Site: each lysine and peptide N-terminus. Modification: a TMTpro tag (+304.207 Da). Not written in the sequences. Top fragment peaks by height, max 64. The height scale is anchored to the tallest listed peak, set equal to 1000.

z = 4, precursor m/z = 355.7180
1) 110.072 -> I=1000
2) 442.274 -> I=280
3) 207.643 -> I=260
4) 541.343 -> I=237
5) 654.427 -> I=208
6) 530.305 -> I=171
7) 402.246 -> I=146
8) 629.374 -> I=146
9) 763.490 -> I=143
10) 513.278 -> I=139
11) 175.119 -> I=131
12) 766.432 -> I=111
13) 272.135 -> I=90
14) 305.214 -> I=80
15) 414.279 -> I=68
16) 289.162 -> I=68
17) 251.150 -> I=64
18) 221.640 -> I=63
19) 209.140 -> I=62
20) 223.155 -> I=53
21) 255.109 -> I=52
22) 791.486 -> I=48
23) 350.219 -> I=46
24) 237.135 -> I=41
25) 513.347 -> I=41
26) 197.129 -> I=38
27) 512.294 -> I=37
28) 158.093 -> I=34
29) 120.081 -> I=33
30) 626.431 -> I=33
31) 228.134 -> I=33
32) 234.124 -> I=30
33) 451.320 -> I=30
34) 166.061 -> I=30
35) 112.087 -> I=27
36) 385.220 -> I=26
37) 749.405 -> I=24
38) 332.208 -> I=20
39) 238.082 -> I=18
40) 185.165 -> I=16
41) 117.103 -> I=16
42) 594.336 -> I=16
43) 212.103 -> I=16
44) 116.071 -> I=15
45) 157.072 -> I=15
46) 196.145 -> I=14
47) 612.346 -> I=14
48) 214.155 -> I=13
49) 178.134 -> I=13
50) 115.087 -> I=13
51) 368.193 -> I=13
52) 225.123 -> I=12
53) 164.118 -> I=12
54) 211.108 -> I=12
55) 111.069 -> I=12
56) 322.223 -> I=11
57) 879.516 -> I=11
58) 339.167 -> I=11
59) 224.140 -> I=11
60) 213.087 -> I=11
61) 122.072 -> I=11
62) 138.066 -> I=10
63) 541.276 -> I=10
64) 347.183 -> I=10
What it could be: {"HVLHVQLNR": "almost certain, 99%"}
Modified residues: only the fixed ones
Elemental formula: C57[13C]7H107N19[15N]2O15
Calculated mass: 1418.8431 Da
Mass error: -0.1 ppm
Intensity explained: 82%
Backbone bonds with an ion: 8 of 8
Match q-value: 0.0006
From protein: Delta(3,5)-Delta(2,4)-dienoyl-CoA isomerase, mitochondrial (ECH1, Q13011)
Protein positions: 66-74
Interpreted peaks:
1) 110.072 -> I=1000 <H immonium>
2) 442.274 -> I=280 <b1>
3) 207.643 -> I=260 <n/a>
4) 541.343 -> I=237 <b2>
5) 654.427 -> I=208 <b3>
6) 530.305 -> I=171 <y4>
7) 402.246 -> I=146 <y3>
8) 629.374 -> I=146 <y5>
9) 763.490 -> I=143 <a4>
10) 513.278 -> I=139 <y4-NH3>
11) 175.119 -> I=131 <y1>
12) 766.432 -> I=111 <y6>
13) 272.135 -> I=90 <y2-NH3>
14) 305.214 -> I=80 <intact tag>
15) 414.279 -> I=68 <a1>
16) 289.162 -> I=68 <y2>
17) 251.150 -> I=64 <internal-LH>
18) 221.640 -> I=63 <b1²⁺>
19) 209.140 -> I=62 <internal-HV-CO>
20) 223.155 -> I=53 <internal-LH-CO>
21) 255.109 -> I=52 <n/a>
22) 791.486 -> I=48 <b4>
23) 350.219 -> I=46 <internal-VLH>
24) 237.135 -> I=41 <internal-HV>
25) 513.347 -> I=41 <a2>
26) 197.129 -> I=38 <n/a>
27) 512.294 -> I=37 <y4-H2O>
28) 158.093 -> I=34 <y1-NH3>
29) 120.081 -> I=33 <n/a>
30) 626.431 -> I=33 <a3>
31) 228.134 -> I=33 <internal-VQ>
32) 234.124 -> I=30 <n/a>
33) 451.320 -> I=30 <n/a>
34) 166.061 -> I=30 <n/a>
35) 112.087 -> I=27 <R-NH3 immonium>
36) 385.220 -> I=26 <y3-NH3>
37) 749.405 -> I=24 <y6-NH3>
38) 332.208 -> I=20 <n/a>
39) 238.082 -> I=18 <n/a>
40) 185.165 -> I=16 <n/a>
41) 117.103 -> I=16 <n/a>
42) 594.336 -> I=16 <n/a>
43) 212.103 -> I=16 <n/a>
44) 116.071 -> I=15 <n/a>
45) 157.072 -> I=15 <n/a>
46) 196.145 -> I=14 <n/a>
47) 612.346 -> I=14 <y5-NH3>
48) 214.155 -> I=13 <n/a>
49) 178.134 -> I=13 <n/a>
50) 115.087 -> I=13 <n/a>
51) 368.193 -> I=13 <n/a>
52) 225.123 -> I=12 <n/a>
53) 164.118 -> I=12 <n/a>
54) 211.108 -> I=12 <n/a>
55) 111.069 -> I=12 <n/a>
56) 322.223 -> I=11 <n/a>
57) 879.516 -> I=11 <y7>
58) 339.167 -> I=11 <n/a>
59) 224.140 -> I=11 <n/a>
60) 213.087 -> I=11 <n/a>
61) 122.072 -> I=11 <n/a>
62) 138.066 -> I=10 <n/a>
63) 541.276 -> I=10 <n/a>
64) 347.183 -> I=10 <n/a>

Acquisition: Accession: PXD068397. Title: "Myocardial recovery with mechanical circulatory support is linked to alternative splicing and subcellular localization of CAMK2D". The biological source of the sample is Homo sapiens. Proteins were cut into peptides with trypsin. For these measurements the instrument was Q Exactive HF-X. Processing: isotope clusters collapsed and converted to charge 1; other peaks left as measured.